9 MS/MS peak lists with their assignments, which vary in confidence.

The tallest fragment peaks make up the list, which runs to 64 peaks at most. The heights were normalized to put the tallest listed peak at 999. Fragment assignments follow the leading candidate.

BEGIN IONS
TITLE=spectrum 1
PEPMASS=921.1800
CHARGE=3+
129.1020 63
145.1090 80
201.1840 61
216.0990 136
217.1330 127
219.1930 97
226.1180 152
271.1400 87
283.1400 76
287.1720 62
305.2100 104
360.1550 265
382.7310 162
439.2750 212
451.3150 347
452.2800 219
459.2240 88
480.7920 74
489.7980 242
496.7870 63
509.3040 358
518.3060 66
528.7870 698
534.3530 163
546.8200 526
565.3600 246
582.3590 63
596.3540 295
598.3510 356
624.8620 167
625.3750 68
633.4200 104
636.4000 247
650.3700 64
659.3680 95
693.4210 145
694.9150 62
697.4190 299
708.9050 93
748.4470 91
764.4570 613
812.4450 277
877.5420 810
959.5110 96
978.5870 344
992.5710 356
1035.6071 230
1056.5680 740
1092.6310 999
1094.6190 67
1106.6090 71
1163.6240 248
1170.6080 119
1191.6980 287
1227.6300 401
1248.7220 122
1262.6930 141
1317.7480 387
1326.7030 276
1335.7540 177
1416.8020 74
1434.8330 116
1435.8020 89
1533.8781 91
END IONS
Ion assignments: 451.3150 (y1 +K(itraq8)), 598.3510 (y2 +M(ox)), 697.4190 (y3 +V), 812.4450 (y4 +D), 959.5110 (y5 +F), 1056.5680 (y6 +P), 528.7870 (y6++), 1170.6080 (y7 +N), 1227.6300 (y8 +G), 1326.7030 (y9 +V), 452.2800 (b1 +(itraq8)-F), 565.3600 (b2 +L), 636.4000 (b3 +A), 693.4210 (b4 +G), 764.4570 (b5 +A), 877.5420 (b6 +I), 978.5870 (b7 +T), 1035.6071 (b8 +G), 1092.6310 (b9 +G), 1191.6980 (b10 +V), 1248.7220 (b11 +G), 1335.7540 (b12 +S), 1533.8781 (b14 +VV), 534.3530 (y2-CH4SO), 633.4200 (y3-CH4SO), 748.4470 (y4-CH4SO), 992.5710 (y6-CH4SO), 496.7870 (y6-CH4SO++), 1106.6090 (y7-CH4SO), 1163.6240 (y8-CH4SO), 1262.6930 (y9-CH4SO), 1317.7480 (b12-H2O), 1416.8020 (b13-H2O), 216.0990 (internal TGG), 271.1400 (internal VGN), 360.1550 (internal PFD), 459.2240 (internal PFDV), 305.2100 (intact tag)
Shortlist:
  (itraq8)-FLAGAITGGVGSVVGNPFDVM(ox)K(itraq8) with an M+1 precursor, near certain, 99%
Molecular formula: C111[13C]14H202N30[15N]2O35S
Calculated mass: 2759.5141 Da
Bond coverage: 21 of 21
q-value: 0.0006

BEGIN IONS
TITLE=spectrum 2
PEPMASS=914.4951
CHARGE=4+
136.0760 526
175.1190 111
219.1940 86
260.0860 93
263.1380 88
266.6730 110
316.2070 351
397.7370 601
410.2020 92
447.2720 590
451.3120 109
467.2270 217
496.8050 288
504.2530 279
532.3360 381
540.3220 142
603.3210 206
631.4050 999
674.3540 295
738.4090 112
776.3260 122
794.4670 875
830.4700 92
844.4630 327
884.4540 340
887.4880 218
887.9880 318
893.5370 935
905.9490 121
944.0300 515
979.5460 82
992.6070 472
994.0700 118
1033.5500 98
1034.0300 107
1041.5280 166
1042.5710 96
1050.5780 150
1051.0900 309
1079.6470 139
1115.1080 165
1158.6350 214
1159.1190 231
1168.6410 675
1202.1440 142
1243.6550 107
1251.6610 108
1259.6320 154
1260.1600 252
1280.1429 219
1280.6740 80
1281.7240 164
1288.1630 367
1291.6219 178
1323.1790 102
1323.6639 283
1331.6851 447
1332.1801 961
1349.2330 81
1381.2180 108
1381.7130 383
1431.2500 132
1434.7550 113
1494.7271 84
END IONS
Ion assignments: 175.1190 (y1 +R), 504.2530 (y5), 603.3210 (y6 +V), 674.3540 (y7 +A), 844.4630 (y9 +GL), 1168.6410 (y12 +PNL), 1281.7240 (y13 +L), 738.4090 (y15++ +GH), 830.4700 (y17++ +AL), 887.4880 (y18++ +N), 944.0300 (y19++ +L), 1050.5780 (y21++ +NV), 1115.1080 (y22++ +E), 1158.6350 (y23++ +S), 1202.1440 (y24++ +S), 1259.6320 (y25++ +D), 1288.1630 (y26++ +G), 1331.6851 (y27++ +S), 1381.2180 (y28++ +V), 1041.5280 (y31+++ +VYV), 532.3360 (b2 +(itraq8)-NL), 631.4050 (b3 +V), 794.4670 (b4 +Y), 893.5370 (b5 +V), 992.6070 (b6 +V), 1079.6470 (b7 +S), 1243.6550 (b21++), 1349.2330 (b23++ +PN), 1323.1790 (y27-NH3++), 260.0860 (internal SGD), 263.1380 (internal VY), 136.0760 (immonium Y), 887.9880 (y18++ isotope), 1332.1801 (y27++ isotope), 1381.7130 (y28++ isotope)
Shortlist:
  (itraq8)-NLVYVVSGDSSENVLNALGHLPNLGLAVSNGAR with an M+1 precursor, near certain, 98%
Molecular formula: C152[13C]7H261N46[15N]O51
Calculated mass: 3652.9480 Da
Bond coverage: 23 of 32
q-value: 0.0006

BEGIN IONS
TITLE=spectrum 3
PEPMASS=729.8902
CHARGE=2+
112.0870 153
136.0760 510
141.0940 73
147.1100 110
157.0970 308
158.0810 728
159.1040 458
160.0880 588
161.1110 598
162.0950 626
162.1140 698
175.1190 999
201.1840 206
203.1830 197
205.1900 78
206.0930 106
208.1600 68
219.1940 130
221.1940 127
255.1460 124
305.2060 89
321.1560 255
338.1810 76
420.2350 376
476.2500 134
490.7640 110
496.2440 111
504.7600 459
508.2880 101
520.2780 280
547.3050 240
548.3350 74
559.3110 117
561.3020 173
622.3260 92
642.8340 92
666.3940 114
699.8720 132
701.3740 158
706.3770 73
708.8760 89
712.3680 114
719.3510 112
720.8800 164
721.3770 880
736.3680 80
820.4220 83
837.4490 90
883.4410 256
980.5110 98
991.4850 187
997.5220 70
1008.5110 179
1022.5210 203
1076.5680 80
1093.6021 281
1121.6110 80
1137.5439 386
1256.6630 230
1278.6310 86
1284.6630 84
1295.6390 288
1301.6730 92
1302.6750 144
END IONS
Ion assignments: 175.1190 (y1 +R), 338.1810 (y2 +Y), 508.2880 (y4 +GL), 622.3260 (y5 +N), 736.3680 (y6 +N), 883.4410 (y7 +F), 520.2780 (y8++ +R), 420.2350 (b1 +(itraq8)-D), 837.4490 (b4 +RFN), 476.2500 (b5++ +N), 1008.5110 (b6 +G), 504.7600 (b6++), 1121.6110 (b7 +L), 561.3020 (b7++), 1284.6630 (b8 +Y), 642.8340 (b8++), 321.1560 (y2-NH3), 719.3510 (y6-NH3), 1022.5210 (y8-NH3), 559.3110 (b2-NH3), 706.3770 (b3-NH3), 820.4220 (b4-NH3), 991.4850 (b6-NH3), 496.2440 (b6-NH3++), 548.3350 (a2), 1093.6021 (a7), 1256.6630 (a8), 720.8800 (parent-H2O++), 721.3770 (parent-NH3++), 112.0870 (immonium R-NH3), 136.0760 (immonium Y)
Shortlist:
  (itraq8)-DRFNNGLYR, near certain, 99%
Molecular formula: C57[13C]7H99N20[15N]O18
Calculated mass: 1457.7682 Da
Bond coverage: 8 of 8
Termini: one end was not made by the enzyme

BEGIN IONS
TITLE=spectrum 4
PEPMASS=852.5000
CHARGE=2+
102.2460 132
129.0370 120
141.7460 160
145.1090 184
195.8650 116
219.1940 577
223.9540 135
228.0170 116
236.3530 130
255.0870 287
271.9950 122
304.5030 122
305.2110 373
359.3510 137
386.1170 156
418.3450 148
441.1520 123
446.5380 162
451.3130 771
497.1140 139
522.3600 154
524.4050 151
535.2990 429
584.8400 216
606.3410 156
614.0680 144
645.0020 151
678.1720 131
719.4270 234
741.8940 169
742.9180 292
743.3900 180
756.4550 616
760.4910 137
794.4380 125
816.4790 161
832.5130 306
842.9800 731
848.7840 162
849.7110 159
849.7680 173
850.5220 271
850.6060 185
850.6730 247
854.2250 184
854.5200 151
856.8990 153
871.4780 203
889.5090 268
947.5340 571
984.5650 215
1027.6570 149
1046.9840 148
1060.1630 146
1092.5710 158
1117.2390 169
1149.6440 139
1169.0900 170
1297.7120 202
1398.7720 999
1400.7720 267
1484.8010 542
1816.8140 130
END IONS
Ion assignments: 451.3130 (y1 +K(itraq8)), 522.3600 (y2 +A), 756.4550 (y4 +SF), 871.4780 (y5 +D), 984.5650 (y6 +L), 584.8400 (y8++ +AL), 1297.7120 (y9 +E), 535.2990 (b2 +(itraq8)-TE), 606.3410 (b3 +A), 719.4270 (b4 +L), 832.5130 (b5 +L), 947.5340 (b6 +D), 842.9800 (parent-H2O++), 305.2110 (intact tag)
Shortlist:
  (itraq8)-TEALLDSFAK(itraq8) with an M+1 precursor, near certain, 99%
Molecular formula: C63[13C]14H127N17[15N]2O23
Calculated mass: 1701.9763 Da
Bond coverage: 8 of 9
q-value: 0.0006

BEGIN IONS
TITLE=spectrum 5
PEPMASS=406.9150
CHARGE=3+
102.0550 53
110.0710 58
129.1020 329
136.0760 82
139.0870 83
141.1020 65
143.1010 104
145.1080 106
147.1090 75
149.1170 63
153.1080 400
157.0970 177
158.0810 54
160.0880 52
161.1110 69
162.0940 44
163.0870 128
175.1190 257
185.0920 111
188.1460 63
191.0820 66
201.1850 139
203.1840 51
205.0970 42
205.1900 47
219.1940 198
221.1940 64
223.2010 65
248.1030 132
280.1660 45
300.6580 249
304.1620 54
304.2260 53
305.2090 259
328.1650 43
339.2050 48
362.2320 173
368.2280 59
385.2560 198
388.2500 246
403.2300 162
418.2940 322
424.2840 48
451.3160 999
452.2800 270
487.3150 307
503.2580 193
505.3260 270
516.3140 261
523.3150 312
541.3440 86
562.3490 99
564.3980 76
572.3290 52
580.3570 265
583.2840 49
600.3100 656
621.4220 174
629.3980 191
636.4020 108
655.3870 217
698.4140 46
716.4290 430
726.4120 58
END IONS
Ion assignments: 175.1190 (y1 +R), 503.2580 (y4 +DNV), 600.3100 (y5 +P), 300.6580 (y5++), 418.2940 (b1 +(itraq8)-L), 505.3260 (b2 +S), 583.2840 (y5-NH3), 487.3150 (b2-H2O)
Shortlist:
  (itraq8)-LSIPDNVR with an M+1 precursor, near certain, 98%
Molecular formula: C46[13C]7H92N15[15N]O16
Calculated mass: 1216.7082 Da
Bond coverage: 5 of 7
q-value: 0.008

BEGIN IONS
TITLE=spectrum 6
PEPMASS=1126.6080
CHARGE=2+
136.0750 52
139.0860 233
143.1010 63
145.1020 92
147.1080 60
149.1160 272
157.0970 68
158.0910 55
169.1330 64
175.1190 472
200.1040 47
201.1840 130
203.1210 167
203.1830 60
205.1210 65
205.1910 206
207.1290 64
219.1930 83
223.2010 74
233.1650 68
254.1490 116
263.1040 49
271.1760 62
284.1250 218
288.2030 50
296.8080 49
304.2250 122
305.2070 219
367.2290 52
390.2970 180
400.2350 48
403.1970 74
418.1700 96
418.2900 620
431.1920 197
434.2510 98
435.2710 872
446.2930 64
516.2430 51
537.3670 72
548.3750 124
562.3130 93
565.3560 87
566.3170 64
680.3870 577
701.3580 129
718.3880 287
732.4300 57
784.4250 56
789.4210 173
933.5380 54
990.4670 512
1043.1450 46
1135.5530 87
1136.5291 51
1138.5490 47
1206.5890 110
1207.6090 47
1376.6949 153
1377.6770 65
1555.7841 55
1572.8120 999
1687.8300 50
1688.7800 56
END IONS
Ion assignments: 175.1190 (y1 +R), 288.2030 (y2 +L), 435.2710 (y3 +F), 718.3880 (y6 +PAD), 789.4210 (y7 +A), 1135.5530 (y9 +QW(diox)), 1206.5890 (y10 +A), 1376.6949 (y12 +GL), 1572.8120 (y14 +PV), 1687.8300 (y15 +D), 680.3870 (b3 +(itraq8)-IFD), 933.5380 (b6 +PVG), 158.0910 (y1-NH3), 271.1760 (y2-NH3), 701.3580 (y6-NH3), 990.4670 (y8-NH3), 1555.7841 (y14-NH3), 390.2970 (a1), 537.3670 (a2), 157.0970 (internal VG), 200.1040 (internal AQ), 254.1490 (internal PVG), 263.1040 (internal FD), 284.1250 (internal PAD), 418.1700 (internal AQW(diox)), 431.1920 (internal PADF)
Shortlist:
  (itraq8)-IFDPVGLAQW(diox)APADFLR, very likely, 90%
Molecular formula: C99[13C]7H158N25[15N]O28
Calculated mass: 2251.1944 Da
Bond coverage: 11 of 16
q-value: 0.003

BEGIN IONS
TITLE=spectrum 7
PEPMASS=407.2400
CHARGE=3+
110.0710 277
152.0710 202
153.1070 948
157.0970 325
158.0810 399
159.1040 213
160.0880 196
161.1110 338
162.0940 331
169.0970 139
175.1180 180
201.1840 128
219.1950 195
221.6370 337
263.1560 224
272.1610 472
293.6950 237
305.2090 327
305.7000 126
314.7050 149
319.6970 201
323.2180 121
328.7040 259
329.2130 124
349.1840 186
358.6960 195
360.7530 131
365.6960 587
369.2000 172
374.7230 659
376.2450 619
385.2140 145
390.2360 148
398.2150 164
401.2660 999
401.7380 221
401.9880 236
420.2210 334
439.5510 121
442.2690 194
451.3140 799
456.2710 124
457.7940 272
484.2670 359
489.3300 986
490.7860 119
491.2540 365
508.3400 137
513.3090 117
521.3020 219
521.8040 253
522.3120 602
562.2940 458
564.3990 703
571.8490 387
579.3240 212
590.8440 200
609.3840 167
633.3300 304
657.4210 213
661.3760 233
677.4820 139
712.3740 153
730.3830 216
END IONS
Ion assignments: 175.1180 (y1 +R), 349.1840 (y3 +SS), 420.2210 (y4 +A), 491.2540 (y5 +A), 562.2940 (y6 +A), 633.3300 (y7 +A), 730.3830 (y8 +P), 365.6960 (y8++), 376.2450 (b1 +(itraq8)-A), 489.3300 (b2 +L), 657.4210 (b4 +PA), 712.3740 (y8-H2O)
Shortlist:
  (itraq8)-ALPAAAASSR with an M+1 precursor, near certain, 99%
Molecular formula: C45[13C]7H91N16[15N]O16
Calculated mass: 1217.7035 Da
Bond coverage: 8 of 9
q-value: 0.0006

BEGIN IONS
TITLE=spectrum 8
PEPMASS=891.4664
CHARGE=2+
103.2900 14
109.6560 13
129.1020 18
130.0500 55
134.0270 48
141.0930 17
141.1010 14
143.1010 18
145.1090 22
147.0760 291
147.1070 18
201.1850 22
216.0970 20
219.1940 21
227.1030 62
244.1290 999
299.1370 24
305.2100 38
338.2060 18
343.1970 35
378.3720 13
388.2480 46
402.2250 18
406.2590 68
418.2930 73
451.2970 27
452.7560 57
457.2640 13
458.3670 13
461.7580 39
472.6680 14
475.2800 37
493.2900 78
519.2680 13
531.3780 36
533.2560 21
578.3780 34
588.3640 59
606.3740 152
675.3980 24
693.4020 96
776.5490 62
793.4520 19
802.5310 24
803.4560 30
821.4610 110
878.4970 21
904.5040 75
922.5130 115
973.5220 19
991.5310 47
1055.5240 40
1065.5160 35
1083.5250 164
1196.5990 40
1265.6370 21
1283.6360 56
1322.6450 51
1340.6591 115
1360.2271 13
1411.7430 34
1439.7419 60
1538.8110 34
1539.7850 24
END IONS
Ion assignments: none made
Shortlist: no confident match

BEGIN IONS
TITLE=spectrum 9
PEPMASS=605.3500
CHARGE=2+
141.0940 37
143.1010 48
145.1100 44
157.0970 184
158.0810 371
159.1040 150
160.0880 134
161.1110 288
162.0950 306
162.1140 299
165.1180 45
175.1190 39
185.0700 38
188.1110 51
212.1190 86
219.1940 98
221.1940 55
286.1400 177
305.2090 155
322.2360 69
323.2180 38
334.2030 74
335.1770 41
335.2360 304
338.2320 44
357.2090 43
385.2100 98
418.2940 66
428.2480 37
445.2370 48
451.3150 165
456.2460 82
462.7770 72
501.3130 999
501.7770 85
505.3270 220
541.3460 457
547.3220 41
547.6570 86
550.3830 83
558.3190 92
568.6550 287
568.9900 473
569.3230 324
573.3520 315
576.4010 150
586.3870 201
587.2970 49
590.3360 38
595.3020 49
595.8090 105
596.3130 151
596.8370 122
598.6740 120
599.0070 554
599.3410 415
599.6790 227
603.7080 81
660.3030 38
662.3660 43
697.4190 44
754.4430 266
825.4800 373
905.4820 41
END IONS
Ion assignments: 451.3150 (y1 +K(itraq8)), 550.3830 (y2 +V), 697.4190 (y3 +M(ox)), 754.4430 (y4 +G), 825.4800 (y5 +A), 462.7770 (y6++ +V), 286.1400 (b3 +GDL), 385.2100 (b4 +V), 456.2460 (b5 +A), 660.3030 (b7 +GM(ox)), 428.2480 (a5), 596.8370 (parent-NH3++)
Shortlist:
  GDLVAGM(ox)VK(itraq8), likely, 75%

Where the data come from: Sampled organism(s): Phaeodactylum tricornutum. Digested with trypsin. Source instrument: LTQ Orbitrap Velos.